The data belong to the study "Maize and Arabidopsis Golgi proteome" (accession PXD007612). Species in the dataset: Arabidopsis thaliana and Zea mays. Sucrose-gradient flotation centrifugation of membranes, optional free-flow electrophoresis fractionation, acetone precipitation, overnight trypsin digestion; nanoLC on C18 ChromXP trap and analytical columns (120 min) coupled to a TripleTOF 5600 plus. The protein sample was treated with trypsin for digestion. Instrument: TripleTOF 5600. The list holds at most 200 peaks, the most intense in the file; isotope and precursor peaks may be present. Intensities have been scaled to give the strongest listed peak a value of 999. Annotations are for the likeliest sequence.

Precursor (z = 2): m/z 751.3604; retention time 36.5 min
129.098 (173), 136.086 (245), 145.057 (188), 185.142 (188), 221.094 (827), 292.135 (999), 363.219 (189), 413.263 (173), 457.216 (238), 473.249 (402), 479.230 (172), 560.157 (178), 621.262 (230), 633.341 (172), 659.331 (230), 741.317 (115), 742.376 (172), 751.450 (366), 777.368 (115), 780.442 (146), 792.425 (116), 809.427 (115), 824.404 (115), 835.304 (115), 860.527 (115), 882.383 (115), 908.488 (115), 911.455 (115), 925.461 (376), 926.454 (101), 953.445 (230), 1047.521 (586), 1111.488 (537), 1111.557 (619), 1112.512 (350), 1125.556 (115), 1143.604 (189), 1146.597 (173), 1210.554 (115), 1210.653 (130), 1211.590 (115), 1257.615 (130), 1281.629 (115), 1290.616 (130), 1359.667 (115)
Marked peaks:
b2: 221.094
b3: 292.135
y3: 473.249
y5: 659.331
precursor-H2O(2+): 742.376
y7: 953.445
y9-CH4SO: 1047.521
y9: 1111.488
y10-CH4SO: 1146.597
y10: 1210.554
y11: 1281.629
Match: YGAVGTFM(+15.99)SVYYK
Confidence: firm
Molecular formula: C71H100N14O20S; Precursor error: +6.9 ppm; Bond coverage: 6 of 12; Measured neutral mass: 1500.706 Da; Order taken from the database: Y1-G2, G5-T6, F7-M8, S9-V10, Y11-K13